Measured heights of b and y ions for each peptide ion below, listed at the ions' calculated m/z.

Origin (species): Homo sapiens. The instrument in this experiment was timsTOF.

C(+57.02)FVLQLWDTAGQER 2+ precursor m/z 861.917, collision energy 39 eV
[304.162,21] y2
[308.106,39] b2
[407.175,100] b3
[432.220,26] y3
[489.242,23] y4
[520.259,44] b4
[560.279,31] y5
[648.317,35] b5
[661.326,24] y6
[761.401,24] b6
[776.353,22] y7
[947.481,17] b7
[962.433,71] y8
[1062.508,8] b8
[1075.517,38] y9
[1163.555,10] b9
[1203.575,18] y10
[1316.659,27] y11
[1415.728,10] y12
[1419.673,17] b12

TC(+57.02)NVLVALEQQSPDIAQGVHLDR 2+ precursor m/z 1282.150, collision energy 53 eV
[290.146,100] y2
[475.197,84] b4
[540.289,65] y4
[588.281,37] b5
[687.349,42] b6
[758.387,49] b7
[871.471,98] b8
[895.474,95] y8
[1000.513,72] b9
[1220.638,95] y11
[1563.787,67] y14

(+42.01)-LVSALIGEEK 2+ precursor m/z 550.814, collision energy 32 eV
[413.239,27] b4
[462.219,34] y4
[526.324,40] b5
[575.304,100] y5
[639.408,32] b6
[688.388,62] y6
[759.425,22] y7
[846.457,12] y8
[954.514,12] b9

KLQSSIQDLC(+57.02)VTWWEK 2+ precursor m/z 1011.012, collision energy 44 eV
[462.235,89] y3
[749.362,75] y5
[900.479,100] b8
[1008.461,96] y7
[1121.545,66] y8
[1477.714,89] y11
[1559.789,80] b13

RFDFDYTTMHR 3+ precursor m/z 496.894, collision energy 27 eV
[304.177,9] b2
[312.178,29] y2
[404.692,21] y6^2
[419.204,25] b3
[443.218,16] y3
[473.209,35] b7^2
[544.266,32] y4
[566.272,26] b4
[593.253,24] y9^2
[645.314,40] y5
[657.782,14] b10^2
[681.299,100] b5
[808.377,18] y6
[844.362,9] b6
[923.404,20] y7
[945.410,13] b7
[1046.458,11] b8

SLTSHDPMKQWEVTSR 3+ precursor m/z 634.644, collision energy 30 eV
[453.227,72] y7^2
[462.267,21] y4
[526.262,23] b5
[591.310,32] y5
[631.322,62] y10^2
[641.289,39] b6
[656.311,33] b11^2
[757.364,49] y12^2
[770.367,63] b13^2
[777.389,13] y6
[800.880,49] y13^2
[851.404,100] y14^2
[869.382,20] b8
[905.448,31] y7
[997.477,35] b9
[1261.636,22] y10

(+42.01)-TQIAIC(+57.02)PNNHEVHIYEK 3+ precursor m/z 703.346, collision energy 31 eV
[272.124,79] b2
[385.208,84] b3
[439.219,51] y3
[641.812,88] y10^2
[689.362,61] y5
[690.339,100] y11^2
[729.360,61] b6
[770.354,76] y12^2
[826.896,50] y13^2
[862.415,83] y14^2
[918.957,71] y15^2
[981.462,68] b16^2
[1379.670,36] y11

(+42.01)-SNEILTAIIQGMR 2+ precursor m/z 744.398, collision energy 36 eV
[244.093,25] b2
[306.159,13] y2
[363.181,20] y3
[373.135,56] b3
[486.219,33] b4
[491.239,28] y4
[599.304,41] b5
[604.324,20] y5
[700.351,8] b6
[717.408,33] y6
[771.388,16] b7
[788.445,36] y7
[884.472,6] b8
[889.492,100] y8
[1002.576,42] y9
[1115.661,39] y10
[1182.636,9] b11
[1244.703,12] y11

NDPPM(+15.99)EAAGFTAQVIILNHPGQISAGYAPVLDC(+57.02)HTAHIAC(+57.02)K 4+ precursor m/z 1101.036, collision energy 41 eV
[549.253,50] y9^2
[571.218,14] b5
[606.766,100] y10^2
[700.261,21] b6
[771.298,46] b7
[800.408,32] y7
[842.335,50] b8
[937.467,54] y8
[1046.425,19] b10
[1095.536,17] b21^2
[1097.498,79] y9

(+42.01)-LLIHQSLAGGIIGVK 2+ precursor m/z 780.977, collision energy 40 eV
[269.186,32] b2
[303.203,35] y3
[382.270,19] b3
[416.287,12] y4
[519.329,88] b4
[529.371,36] y5
[586.392,21] y6
[643.414,18] y7
[647.388,100] b5
[714.451,64] y8
[734.420,29] b6
[827.535,78] y9
[847.504,12] b7
[914.567,71] y10
[918.541,22] b8
[975.562,9] b9
[1032.584,18] b10
[1042.625,29] y11
[1145.668,29] b11
[1179.684,9] y12
[1258.752,9] b12
[1292.769,59] y13
[1315.773,17] b13
[1405.853,19] y14

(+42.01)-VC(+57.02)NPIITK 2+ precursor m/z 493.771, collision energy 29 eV
[248.160,28] y2
[302.117,31] b2
[361.245,63] y3
[416.160,42] b3
[474.329,38] y4
[513.213,18] b4
[571.381,85] y5
[626.297,32] b5
[685.424,100] y6
[739.381,15] b6
[845.455,63] y7

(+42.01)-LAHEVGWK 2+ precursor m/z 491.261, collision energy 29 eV
[333.192,29] y2
[364.198,62] b3
[390.214,80] y3
[489.282,72] y4
[493.241,32] b4
[592.309,37] b5
[618.325,100] y5
[649.330,83] b6
[755.383,80] y6
[826.421,54] y7
[835.410,25] b7